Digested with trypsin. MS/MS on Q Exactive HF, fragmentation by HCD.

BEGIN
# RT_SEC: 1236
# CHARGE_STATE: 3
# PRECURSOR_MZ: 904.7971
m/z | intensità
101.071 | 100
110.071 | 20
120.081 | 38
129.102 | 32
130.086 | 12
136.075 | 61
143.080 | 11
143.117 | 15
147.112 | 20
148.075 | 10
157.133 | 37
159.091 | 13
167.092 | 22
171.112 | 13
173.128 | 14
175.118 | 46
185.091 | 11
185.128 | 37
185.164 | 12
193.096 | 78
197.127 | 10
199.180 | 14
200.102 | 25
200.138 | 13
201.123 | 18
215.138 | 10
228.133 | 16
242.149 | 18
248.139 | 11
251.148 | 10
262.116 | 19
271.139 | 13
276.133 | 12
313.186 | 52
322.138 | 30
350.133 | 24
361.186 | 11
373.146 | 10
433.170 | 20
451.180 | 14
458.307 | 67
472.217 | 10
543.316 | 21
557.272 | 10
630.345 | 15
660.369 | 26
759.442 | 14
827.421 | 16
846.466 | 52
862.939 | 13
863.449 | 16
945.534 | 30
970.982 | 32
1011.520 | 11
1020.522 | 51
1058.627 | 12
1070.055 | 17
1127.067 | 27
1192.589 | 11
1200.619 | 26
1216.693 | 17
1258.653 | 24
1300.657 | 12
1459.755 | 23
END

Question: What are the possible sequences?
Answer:
1. IAQFNVVSEAH(cam)NEGTIVSVSDGIIR | 0.85

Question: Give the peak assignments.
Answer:
y_1 175.118
y_4 458.307
y_6 660.369
y_7 759.442
y_8 846.466
y_9 945.534
y_10 1058.627
y_12 1216.693
y_14 1459.755
y_15^2+ 827.421
y_16^2+ 862.939
y_18^2+ 970.982
y_19^2+ 1020.522
y_20^2+ 1070.055
y_21^2+ 1127.067
y_22^2+ 1200.619
b_2 185.128
b_3 313.186
y_19-H2O^2+ 1011.520
b_5-NH3 557.272
a_2 157.133
int. GI-CO 143.117
int. GI 171.112
int. TI-H2O 197.127
int. AQ 200.102
int. TI 215.138
int. QF-CO 248.139
int. FN 262.116
int. QF 276.133
int. FNV 361.186
immonium Q 101.071
immonium H 110.071
immonium F 120.081

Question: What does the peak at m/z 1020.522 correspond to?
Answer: m/z 1020.522 is assigned as y_19^2+, that is, the last 19 residues (VSEAHNEGTIVSVSDGIIR), charge 2+.

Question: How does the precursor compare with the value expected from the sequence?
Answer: Error -6.8 ppm vs. calculated m/z 904.8032.